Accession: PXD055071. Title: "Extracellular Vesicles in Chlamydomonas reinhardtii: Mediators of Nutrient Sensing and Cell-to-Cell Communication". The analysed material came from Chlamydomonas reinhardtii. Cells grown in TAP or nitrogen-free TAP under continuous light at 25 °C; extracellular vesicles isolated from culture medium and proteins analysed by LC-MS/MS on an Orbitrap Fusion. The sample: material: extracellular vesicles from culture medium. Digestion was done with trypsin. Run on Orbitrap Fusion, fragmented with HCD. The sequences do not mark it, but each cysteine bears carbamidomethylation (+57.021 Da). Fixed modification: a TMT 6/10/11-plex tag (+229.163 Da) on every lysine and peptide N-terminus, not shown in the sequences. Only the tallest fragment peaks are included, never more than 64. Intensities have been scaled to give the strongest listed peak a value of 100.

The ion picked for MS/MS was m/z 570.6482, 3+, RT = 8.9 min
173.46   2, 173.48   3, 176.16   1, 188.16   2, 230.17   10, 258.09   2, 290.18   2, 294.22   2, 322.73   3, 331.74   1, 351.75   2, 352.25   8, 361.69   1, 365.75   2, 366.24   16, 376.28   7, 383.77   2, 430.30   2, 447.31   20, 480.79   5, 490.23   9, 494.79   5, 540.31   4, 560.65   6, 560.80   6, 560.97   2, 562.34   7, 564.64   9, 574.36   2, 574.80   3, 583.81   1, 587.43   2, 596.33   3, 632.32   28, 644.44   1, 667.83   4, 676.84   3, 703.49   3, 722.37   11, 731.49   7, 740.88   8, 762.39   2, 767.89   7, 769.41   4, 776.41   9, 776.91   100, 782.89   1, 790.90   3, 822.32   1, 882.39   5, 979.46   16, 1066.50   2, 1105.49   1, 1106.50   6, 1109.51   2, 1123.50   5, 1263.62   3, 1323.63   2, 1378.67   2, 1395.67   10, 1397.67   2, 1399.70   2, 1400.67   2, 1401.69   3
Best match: KGSPCCDAK
P(correct): 99%
Other possibilities: n/a
PTMs: only the fixed ones; Chemical formula: C63[13C]12H127N16[15N]3O21S2; Error: +1.1 ppm; Share of listed intensity explained: 46%; Bonds covered: 8 of 8; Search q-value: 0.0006; Protein match: Pherophorin domain-containing protein (CHLRE_17g710300v5, A0A2K3CPL3); Residues: 98-106; Neutral mass: 1708.923 Da; Residues whose order the peaks leave open: none
Peak labels:
m/z 632.32: b7²⁺
m/z 447.31: y2
m/z 366.24: b3²⁺
m/z 979.46: y6
m/z 722.37: y4
m/z 230.17: tag ion
m/z 490.23: y6²⁺
m/z 564.64: parent-H2O³⁺
m/z 376.28: y1
m/z 562.34: y3
m/z 731.49: b3
m/z 1106.50: y8-NH3
m/z 494.79: b5²⁺
m/z 882.39: y5
m/z 1123.50: y8
m/z 667.83: b8²⁺
m/z 703.49: a3
m/z 322.73: b2²⁺
m/z 574.80: b6²⁺
m/z 1263.62: b7
m/z 587.43: b1
m/z 258.09: int. PC
m/z 294.22: b1²⁺
m/z 1066.50: y7
m/z 644.44: b2
m/z 361.69: y4²⁺
m/z 1105.49: y8-H2O